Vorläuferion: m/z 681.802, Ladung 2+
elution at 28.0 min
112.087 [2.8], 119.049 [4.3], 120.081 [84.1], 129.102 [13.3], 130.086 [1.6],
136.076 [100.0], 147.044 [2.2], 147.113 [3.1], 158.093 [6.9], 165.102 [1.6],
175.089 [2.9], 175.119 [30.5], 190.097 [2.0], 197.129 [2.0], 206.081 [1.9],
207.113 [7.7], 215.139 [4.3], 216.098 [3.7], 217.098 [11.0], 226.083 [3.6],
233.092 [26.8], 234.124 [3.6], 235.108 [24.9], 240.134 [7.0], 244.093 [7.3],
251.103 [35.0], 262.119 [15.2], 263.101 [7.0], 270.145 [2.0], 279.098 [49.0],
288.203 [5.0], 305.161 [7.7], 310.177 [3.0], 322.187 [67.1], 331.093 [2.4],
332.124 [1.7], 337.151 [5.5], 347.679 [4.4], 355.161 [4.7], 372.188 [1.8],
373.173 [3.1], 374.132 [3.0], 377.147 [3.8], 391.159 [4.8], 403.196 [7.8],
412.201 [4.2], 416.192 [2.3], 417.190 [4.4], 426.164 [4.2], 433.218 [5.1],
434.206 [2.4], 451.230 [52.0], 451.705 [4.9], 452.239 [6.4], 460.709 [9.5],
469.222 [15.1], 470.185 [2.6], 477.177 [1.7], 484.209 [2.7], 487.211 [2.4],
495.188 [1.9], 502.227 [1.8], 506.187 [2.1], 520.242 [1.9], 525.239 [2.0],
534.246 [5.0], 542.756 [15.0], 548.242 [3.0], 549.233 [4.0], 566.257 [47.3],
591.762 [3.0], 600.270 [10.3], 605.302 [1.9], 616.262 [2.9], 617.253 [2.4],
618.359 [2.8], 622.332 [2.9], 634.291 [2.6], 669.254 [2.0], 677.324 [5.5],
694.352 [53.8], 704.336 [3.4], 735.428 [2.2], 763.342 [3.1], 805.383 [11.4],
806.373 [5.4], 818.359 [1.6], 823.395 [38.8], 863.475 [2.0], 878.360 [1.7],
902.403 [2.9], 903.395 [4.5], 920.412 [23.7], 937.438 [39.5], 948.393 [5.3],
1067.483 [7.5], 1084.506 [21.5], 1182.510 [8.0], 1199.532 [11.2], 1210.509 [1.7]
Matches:
1. YDFNEKDEFR, near certain
PTMs: none
Formula: C61H83N15O21
Theoretical neutral mass: 1361.5888 Da
Share of listed intensity explained: 83%
Cleavages seen: 9 of 9
Observed mass: 1361.589 Da
Order taken from the database: none
Peak assignments: 175.119 -> y1+ | 322.187 -> y2+ | 451.230 -> y3+ | 566.257 -> y4+ | 694.352 -> y5+ | 347.679 -> y5++ | 823.395 -> y6+ | 412.201 -> y6++ | 937.438 -> y7+ | 469.222 -> y7++ | 1084.506 -> y8+ | 542.756 -> y8++ | 1199.532 -> y9+ | 600.270 -> y9++ | 279.098 -> b2+ | 426.164 -> b3+ | 669.254 -> b5+ | 158.093 -> y1-NH3+ | 305.161 -> y2-NH3+ | 433.218 -> y3-H2O+ | 434.206 -> y3-NH3+ | 548.242 -> y4-H2O+ | 549.233 -> y4-NH3+ | 677.324 -> y5-NH3+ | 805.383 -> y6-H2O+ | 806.373 -> y6-NH3+ | 403.196 -> y6-H2O++ | 920.412 -> y7-NH3+ | 460.709 -> y7-NH3++ | 1067.483 -> y8-NH3+ | 534.246 -> y8-NH3++ | 1182.510 -> y9-NH3+ | 591.762 -> y9-NH3++ | 251.103 -> a2+ | 216.098 -> internal NE-CO | 226.083 -> internal NE-H2O | 234.124 -> internal FN-CO | 235.108 -> internal DF-CO | 244.093 -> internal NE | 262.119 -> internal FN | 263.101 -> internal DF | 355.161 -> internal EKD-H2O | 372.188 -> internal NEK | 373.173 -> internal EKD | 377.147 -> internal DFN | 391.159 -> internal FNE | 487.211 -> internal NEKD | 506.187 -> internal DFNE | 520.242 -> internal KDEF | 112.087 -> immonium R-NH3 | 120.081 -> immonium F | 136.076 -> immonium Y

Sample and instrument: Fragmentation | HCD. Source: synthetic peptides.